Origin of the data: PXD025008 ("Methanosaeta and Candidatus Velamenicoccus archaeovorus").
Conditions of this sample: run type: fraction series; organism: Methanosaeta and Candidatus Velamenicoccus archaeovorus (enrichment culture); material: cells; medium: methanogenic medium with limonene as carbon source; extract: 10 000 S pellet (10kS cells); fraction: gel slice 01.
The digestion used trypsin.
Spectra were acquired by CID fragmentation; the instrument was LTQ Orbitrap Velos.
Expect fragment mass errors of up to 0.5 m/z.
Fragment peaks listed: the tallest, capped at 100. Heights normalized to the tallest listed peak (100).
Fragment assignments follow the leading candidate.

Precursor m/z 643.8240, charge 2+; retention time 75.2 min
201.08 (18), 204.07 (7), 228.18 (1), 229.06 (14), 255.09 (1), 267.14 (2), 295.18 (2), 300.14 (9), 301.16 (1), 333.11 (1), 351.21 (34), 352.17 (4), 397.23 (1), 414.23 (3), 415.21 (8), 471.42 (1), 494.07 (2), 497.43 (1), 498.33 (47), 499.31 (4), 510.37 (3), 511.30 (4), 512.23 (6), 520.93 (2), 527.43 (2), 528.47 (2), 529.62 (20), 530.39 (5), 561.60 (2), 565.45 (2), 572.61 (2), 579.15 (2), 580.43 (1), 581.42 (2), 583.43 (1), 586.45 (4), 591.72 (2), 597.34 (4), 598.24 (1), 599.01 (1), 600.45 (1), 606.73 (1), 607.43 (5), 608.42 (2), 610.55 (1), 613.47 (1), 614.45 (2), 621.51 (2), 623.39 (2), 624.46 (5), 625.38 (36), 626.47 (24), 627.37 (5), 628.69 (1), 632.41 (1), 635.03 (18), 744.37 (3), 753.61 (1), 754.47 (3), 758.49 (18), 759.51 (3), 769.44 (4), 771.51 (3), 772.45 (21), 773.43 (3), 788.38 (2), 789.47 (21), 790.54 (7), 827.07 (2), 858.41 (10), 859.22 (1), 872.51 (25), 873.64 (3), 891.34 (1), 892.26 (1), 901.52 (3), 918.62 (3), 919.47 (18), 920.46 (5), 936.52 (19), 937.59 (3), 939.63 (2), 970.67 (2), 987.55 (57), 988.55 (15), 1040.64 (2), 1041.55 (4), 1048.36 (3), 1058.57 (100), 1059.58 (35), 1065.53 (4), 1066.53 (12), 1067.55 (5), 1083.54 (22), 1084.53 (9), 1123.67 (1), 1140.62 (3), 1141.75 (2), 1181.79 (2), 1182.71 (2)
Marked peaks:
204.07 y2
351.21 y3
498.33 y4
758.49 y6
872.51 y7
987.55 y8
1058.57 y9
586.45 y10++
229.06 b2
300.14 b3
415.21 b4
789.47 b7
936.52 b8
1083.54 b9
1140.62 b10
1041.55 y9-NH3
511.30 b5-H2O
512.23 b5-NH3
624.46 b6-H2O
625.38 b6-NH3
771.51 b7-H2O
772.45 b7-NH3
919.47 b8-NH3
1065.53 b9-H2O
1066.53 b9-NH3
201.08 a2
635.03 p-H2O++
352.17 y3 13C
499.31 y4 13C
759.51 y6 13C
773.43 b7-NH3 13C
790.54 b7 13C
873.64 y7 13C
920.46 b8-NH3 13C
937.59 b8 13C
988.55 y8 13C
1059.58 y9 13C
1067.55 b9-NH3 13C
1084.53 b9 13C
1141.75 b10 13C
First choice: DLADNLFFFGK (0.99)
Modifications: none | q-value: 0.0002